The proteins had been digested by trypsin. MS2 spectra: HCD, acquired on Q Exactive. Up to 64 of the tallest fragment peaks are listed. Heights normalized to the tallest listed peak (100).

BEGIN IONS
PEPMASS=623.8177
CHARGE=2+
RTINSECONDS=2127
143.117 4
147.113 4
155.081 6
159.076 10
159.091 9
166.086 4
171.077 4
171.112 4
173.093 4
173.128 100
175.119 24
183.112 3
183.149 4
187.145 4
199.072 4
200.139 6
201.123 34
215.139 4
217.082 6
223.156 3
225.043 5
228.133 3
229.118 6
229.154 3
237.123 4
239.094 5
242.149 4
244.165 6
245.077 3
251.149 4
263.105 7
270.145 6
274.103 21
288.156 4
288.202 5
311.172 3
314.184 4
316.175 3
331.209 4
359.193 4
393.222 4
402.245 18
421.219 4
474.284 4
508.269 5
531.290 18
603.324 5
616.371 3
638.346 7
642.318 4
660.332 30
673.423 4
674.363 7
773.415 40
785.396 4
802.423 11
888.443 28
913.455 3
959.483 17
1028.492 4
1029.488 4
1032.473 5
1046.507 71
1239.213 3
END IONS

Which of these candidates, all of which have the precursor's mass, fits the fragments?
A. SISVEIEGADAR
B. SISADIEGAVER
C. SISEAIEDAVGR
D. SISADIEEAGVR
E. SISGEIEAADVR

D, namely SISADIEEAGVR.

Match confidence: almost certain, 99%
Fragment annotation:
- 175.119: y1
- 331.209: y3
- 402.245: y4
- 531.290: y5
- 660.332: y6
- 773.415: y7
- 888.443: y8
- 959.483: y9
- 1046.507: y10
- 201.123: b2
- 288.156: b3
- 359.193: b4
- 314.184: y3-NH3
- 642.318: y6-H2O
- 1028.492: y10-H2O
- 1029.488: y10-NH3
- 183.112: b2-H2O
- 270.145: b3-H2O
- 173.128: a2
- 159.076: internal-SA
- 228.133: internal-AGV
- 229.118: internal-DI
- 274.103: internal-SAD